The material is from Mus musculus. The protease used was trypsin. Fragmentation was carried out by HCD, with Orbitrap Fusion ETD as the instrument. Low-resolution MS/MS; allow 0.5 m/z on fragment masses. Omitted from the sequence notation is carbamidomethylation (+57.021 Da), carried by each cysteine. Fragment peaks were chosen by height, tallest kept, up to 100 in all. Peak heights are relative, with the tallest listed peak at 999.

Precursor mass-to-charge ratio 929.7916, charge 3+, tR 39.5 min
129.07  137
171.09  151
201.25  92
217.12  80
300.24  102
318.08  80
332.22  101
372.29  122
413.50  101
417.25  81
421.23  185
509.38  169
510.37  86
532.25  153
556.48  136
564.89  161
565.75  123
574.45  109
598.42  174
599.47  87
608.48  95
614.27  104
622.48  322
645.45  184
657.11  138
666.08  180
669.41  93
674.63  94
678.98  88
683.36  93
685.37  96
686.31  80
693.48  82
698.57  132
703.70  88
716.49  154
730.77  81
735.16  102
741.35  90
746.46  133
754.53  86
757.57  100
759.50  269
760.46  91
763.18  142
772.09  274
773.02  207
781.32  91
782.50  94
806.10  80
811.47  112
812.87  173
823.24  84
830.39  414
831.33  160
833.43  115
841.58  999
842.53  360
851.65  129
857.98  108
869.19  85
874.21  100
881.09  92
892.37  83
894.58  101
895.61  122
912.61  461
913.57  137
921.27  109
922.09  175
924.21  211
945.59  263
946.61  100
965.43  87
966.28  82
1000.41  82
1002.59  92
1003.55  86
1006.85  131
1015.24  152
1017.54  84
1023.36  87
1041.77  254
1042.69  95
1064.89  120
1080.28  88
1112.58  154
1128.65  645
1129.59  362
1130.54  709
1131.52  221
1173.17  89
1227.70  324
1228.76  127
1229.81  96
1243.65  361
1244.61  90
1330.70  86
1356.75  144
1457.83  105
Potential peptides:
- (carb)-ATDNSKVADGQISTEVSEAPVASDKPK (0.60)
Ions assigned:
mz,ion
372.29,y3
574.45,y5
645.45,y6
841.58,y8
912.61,y9
1041.77,y10
1128.65,y11
564.89,y11++
1227.70,y12
1356.75,y13
678.98,y13++
1457.83,y14
922.09,y18++
1015.24,y20++
1064.89,y21++
532.25,b5
759.50,b7
945.59,b9
1002.59,b10
1130.54,b11
1243.65,b12
622.48,b12++
1330.70,b13
666.08,b13++
716.49,b14++
874.21,b17++
894.58,y9-H2O
895.61,y9-NH3
1112.58,b11-H2O
772.09,b15-H2O++
417.25,a4
830.39,b8 or b16++
924.21,parent-H2O+++
760.46,b7 13C
842.53,y8 13C
913.57,y9 13C
946.61,b9 13C
1042.69,y10 13C
1129.59,y11 13C
1131.52,b11 13C
1228.76,y12 13C
1244.61,b12 13C